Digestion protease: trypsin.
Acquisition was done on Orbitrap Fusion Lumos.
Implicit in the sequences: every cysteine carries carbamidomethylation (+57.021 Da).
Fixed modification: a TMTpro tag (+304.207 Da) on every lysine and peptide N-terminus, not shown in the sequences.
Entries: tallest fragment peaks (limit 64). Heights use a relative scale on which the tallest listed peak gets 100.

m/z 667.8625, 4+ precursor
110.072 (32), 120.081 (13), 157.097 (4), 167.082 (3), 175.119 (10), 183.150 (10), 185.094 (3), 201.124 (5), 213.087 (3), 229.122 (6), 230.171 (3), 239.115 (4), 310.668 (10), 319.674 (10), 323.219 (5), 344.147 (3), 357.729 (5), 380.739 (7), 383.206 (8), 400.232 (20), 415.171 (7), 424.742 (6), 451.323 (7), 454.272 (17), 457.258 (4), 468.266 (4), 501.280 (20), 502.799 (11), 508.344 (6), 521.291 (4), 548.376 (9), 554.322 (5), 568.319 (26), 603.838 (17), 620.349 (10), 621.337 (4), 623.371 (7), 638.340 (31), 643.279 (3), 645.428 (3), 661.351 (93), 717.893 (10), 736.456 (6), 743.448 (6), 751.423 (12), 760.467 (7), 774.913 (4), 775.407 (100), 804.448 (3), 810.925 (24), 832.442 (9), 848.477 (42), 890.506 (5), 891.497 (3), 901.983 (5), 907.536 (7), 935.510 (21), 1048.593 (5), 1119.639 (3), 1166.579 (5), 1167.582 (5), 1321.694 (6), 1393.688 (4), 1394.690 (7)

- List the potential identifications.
  RGIEFPMADLDALSPIHTPQR
Probability correct: 99%

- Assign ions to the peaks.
  775.41 b11^2+, 661.35 b9^2+, 848.48 y7, 110.07 imm. H, 638.34 y5, 568.32 b7^2+, 810.93 b12^2+, 935.51 y8, 400.23 y3, 501.28 y4, 603.84 b8^2+, 454.27 b5^2+, 120.08 imm. F, 751.42 y6, 502.80 b6^2+, 319.67 y5^2+, 310.67 y5-H2O^2+, 175.12 y1, 717.89 b10^2+, 383.21 y3-NH3, 380.74 b4^2+, 907.54 b5, 760.47 b4, 1321.69 b9, 424.74 y7^2+, 890.51 b5-NH3, 201.12 internal LS, 1048.59 y9, 901.98 b14-H2O^2+, 239.12 internal HT, 157.10 internal SP-CO, 167.08 internal SP-H2O, 344.15 internal DLD, 185.09 internal SP, 1119.64 y10, 643.28 internal PMADLD

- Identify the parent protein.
  TOM1-like protein 2 (Tom1l2, Q5SRX1), residues 147 to 167.

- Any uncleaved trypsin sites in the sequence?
  1 skipped, after R1.